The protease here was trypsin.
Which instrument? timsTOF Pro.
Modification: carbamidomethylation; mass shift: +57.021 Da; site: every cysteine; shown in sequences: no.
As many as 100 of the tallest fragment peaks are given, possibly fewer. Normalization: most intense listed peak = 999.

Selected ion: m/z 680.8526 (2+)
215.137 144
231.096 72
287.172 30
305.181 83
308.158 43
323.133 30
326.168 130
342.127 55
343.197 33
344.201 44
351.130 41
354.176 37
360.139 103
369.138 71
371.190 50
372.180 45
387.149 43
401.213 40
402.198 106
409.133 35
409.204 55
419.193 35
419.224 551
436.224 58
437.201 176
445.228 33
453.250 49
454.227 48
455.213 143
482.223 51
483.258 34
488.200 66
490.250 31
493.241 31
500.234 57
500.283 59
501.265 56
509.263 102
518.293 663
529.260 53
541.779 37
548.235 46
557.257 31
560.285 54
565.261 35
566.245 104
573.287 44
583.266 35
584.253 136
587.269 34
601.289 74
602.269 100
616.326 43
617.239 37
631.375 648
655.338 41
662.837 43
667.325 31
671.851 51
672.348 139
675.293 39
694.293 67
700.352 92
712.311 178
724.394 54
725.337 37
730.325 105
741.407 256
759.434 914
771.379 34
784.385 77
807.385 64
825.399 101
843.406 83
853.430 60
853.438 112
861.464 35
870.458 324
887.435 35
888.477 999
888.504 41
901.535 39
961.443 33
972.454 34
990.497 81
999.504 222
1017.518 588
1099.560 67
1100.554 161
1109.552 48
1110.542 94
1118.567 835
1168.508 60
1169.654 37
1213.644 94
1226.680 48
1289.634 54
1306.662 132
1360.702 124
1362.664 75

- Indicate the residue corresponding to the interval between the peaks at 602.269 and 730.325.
  The gap amounts to 128.056; the matching residue is glutamine (Q) at residue mass 128.059.

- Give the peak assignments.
  y3 = 305.18 | y4 = 419.22 | y5 = 518.29 | y6 = 631.38 | y7 = 759.43 | y8 = 888.48 | y9 = 1017.52 | y9++ = 509.26 | y10 = 1118.57 | y11++ = 616.33 | b5 = 602.27 | b6 = 730.33 | b7 = 843.41 | y3-H2O = 287.17 | y4-H2O = 401.21 | y4-NH3 = 402.20 | y5-H2O = 500.28 | y5-NH3 = 501.27 | y8-NH3++ = 436.22 | y9-H2O = 999.50 | y10-H2O = 1100.55 | y11-H2O = 1213.64 | b3-H2O = 326.17 | b4-H2O = 455.21 | b5-H2O = 584.25 | b6-H2O = 712.31 | b7-H2O = 825.40 | b10-H2O = 1109.55 | a2 = 215.14 | prec-H2O++ = 671.85 | internal TE = 231.10 | internal TEE-H2O = 342.13 | internal TEE = 360.14 | internal EEQ-H2O = 369.14 | internal EQI = 371.19 | internal EEQ = 387.15 | internal TEEQ = 488.20 | internal EEQI = 500.23

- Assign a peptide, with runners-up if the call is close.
  1. ELTEEQIVNASK, probability 0.99

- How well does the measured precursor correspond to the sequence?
  The deviation from the calculated m/z of 680.8514 is +1.8 ppm.

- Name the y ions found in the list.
  y3, y4, y5, y6, y7, y8, y9, y10 and y11.

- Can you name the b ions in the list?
  b5, b6 and b7.